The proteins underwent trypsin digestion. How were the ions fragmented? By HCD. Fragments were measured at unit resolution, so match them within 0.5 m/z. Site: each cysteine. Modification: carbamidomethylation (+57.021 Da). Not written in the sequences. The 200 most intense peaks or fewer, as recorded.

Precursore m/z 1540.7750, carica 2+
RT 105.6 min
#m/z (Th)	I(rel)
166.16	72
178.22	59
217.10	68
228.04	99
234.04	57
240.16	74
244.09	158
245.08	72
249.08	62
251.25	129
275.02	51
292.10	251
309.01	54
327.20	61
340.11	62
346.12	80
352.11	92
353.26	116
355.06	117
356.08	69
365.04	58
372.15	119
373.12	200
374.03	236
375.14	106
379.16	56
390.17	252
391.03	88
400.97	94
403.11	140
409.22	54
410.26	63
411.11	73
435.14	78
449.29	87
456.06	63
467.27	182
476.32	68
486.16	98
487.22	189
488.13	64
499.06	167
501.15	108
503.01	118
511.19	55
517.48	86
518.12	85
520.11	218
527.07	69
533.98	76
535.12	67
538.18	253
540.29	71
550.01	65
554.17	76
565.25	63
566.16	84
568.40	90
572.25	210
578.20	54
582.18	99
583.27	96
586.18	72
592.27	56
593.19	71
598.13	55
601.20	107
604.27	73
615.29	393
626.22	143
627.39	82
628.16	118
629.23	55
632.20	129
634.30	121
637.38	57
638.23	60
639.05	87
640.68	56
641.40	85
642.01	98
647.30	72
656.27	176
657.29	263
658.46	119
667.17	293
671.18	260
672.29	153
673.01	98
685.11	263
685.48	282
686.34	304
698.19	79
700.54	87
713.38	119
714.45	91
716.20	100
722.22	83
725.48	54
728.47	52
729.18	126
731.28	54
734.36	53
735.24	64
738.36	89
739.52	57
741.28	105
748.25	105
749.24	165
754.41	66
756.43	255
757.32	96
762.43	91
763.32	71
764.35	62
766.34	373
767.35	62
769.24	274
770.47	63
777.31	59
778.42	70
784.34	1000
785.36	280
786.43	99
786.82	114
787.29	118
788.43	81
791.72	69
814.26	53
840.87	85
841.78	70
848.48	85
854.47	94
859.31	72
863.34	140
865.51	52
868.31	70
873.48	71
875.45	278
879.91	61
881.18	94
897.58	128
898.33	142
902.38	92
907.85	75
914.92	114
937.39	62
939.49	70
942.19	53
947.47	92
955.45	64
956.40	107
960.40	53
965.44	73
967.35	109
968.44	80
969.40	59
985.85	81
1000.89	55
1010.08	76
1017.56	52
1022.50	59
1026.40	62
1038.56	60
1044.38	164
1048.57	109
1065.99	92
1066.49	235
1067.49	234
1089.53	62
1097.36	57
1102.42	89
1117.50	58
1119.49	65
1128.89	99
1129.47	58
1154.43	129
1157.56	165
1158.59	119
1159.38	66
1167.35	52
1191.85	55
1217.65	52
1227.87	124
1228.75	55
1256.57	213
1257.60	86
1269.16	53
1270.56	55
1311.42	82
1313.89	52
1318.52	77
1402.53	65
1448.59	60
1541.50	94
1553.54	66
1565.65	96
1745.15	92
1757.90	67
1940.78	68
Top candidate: LHTDAFVPGQPFELQFLVLENEYQVF - moderate, 80%
Peak labels: 166.16: y1; 251.25: b2; 352.11: b3; 449.29: b4-H2O; 467.27: b4; 520.11: b5-H2O; 538.18: b5; 657.29: a6; 667.17: b6-H2O or y5-H2O; 685.11: y5 or b6; 756.43: a7; 766.34: b7-H2O; 767.35: b7-H2O 13C; 784.34: b7; 785.36: b7 13C; 863.34: b8-H2O; 1038.56: a10; 1048.57: b10-H2O; 1066.49: b10